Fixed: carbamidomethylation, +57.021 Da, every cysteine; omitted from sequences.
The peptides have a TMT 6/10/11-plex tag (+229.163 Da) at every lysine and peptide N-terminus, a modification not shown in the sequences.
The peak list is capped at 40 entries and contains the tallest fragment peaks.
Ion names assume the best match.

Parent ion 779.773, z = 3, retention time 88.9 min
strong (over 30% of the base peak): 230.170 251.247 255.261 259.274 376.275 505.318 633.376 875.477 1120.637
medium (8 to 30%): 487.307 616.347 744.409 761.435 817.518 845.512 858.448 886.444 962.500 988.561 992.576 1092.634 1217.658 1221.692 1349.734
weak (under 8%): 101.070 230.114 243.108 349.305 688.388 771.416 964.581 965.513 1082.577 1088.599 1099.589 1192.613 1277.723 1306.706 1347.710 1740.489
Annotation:
- y1 +K, 376.275
- y2 +E, 505.318
- y3 +Q, 633.376
- y4 +Q, 761.435
- y5 +N, 875.477
- y6 +L, 988.561
- y8 +TQ, 1217.658
- b3 +EKE, 845.512
- b4 +F, 992.576
- b5 +Q, 1120.637
- b6 +T, 1221.692
- b7 +Q, 1349.734
- y2-H2O, 487.307
- y3-NH3, 616.347
- y4-NH3, 744.409
- y5-NH3, 858.448
- y7-NH3, 1099.589
- a3, 817.518
- a4, 964.581
- QT internal, 230.114
- NQ internal, 243.108
- Q immonium, 101.070
- tag ion, 230.170
Top hit: EKEFQTQLNQQEK (prob. 99%)
Chemical formula: C94[13C]12H172N23[15N]3O32 | Calculated monoisotopic mass: 2336.2945 Da | Intensity explained: 55% | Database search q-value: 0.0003 | Residues the ladder does not order: E1-E3

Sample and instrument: This one is from Mytilus galloprovincialis. Recorded for this sample: run type: fraction series; material: gills; mixed conditions: control, solvent control (acetone) and TDCPP 10 µg/L at 7 and 28 days; extract: high pH reversed-phase peptide fraction; fraction: fraction 4. enzyme=trypsin. Spectra were acquired on LTQ Orbitrap Elite.